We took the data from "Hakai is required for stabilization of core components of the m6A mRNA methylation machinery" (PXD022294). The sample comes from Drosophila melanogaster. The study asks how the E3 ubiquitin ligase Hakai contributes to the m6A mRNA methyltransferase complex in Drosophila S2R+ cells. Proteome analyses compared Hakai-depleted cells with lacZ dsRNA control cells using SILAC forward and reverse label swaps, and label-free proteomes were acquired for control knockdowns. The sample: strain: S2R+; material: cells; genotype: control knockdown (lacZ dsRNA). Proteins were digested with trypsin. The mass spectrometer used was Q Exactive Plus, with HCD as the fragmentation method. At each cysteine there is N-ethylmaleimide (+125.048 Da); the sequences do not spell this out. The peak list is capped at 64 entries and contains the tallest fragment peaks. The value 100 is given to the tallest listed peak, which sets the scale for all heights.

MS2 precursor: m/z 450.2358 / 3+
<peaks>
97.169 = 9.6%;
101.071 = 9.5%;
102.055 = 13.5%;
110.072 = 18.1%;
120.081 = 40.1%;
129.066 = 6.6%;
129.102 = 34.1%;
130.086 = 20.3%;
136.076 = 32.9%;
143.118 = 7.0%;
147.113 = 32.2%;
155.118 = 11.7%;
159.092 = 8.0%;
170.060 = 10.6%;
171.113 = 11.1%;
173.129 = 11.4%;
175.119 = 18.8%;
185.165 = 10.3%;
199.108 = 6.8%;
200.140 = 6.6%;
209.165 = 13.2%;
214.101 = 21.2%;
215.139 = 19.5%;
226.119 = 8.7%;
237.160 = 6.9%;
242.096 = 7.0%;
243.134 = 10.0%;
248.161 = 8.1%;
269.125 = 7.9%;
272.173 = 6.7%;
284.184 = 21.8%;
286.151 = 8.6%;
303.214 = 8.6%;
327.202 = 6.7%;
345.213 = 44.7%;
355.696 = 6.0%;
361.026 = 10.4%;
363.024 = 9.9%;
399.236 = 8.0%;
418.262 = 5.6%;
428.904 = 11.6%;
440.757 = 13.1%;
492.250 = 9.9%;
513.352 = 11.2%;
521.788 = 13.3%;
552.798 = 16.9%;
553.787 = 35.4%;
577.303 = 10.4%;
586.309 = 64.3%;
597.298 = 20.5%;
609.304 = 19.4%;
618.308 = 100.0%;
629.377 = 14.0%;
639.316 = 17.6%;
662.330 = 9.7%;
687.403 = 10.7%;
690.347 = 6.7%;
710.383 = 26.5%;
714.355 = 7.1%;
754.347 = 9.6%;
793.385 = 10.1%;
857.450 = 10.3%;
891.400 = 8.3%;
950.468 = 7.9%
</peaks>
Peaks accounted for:
y1 +K 147.113
y2 +T 248.161
y3 +P 345.213
y4 +M[+15.9949] 492.250
y5 +F 639.316
y6 +D 754.347
y8 +PV 950.468
y9^2+ +R 553.787
y10^2+ +E 618.308
b2 +IE 243.134
b3 +R 399.236
b6 +PVD 710.383
b6^2+ 355.696
b7 +F 857.450
y1-H2O 129.102
y1-NH3 130.086
y3-H2O 327.202
y6-CH4SO 690.347
y9-CH4SO^2+ 521.788
y10-CH4SO^2+ 586.309
y10-H2O^2+ 609.304
a2 215.139
prec-CH4SO^3+ 428.904
int PT-CO 171.113
int PT 199.108
int ER 286.151
imm. E 102.055
imm. F 120.081
Proposed peptides:
#1 IERPVDFM[+15.9949]PTK (confident)
Monoisotopic mass: 1347.6857 Da
Precursor error: -0.1 ppm
Share of listed intensity explained: 59%
Bond coverage: 9 of 10
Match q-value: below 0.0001
Protein's organism: Drosophila melanogaster
Precursor neutral mass: 1347.686 Da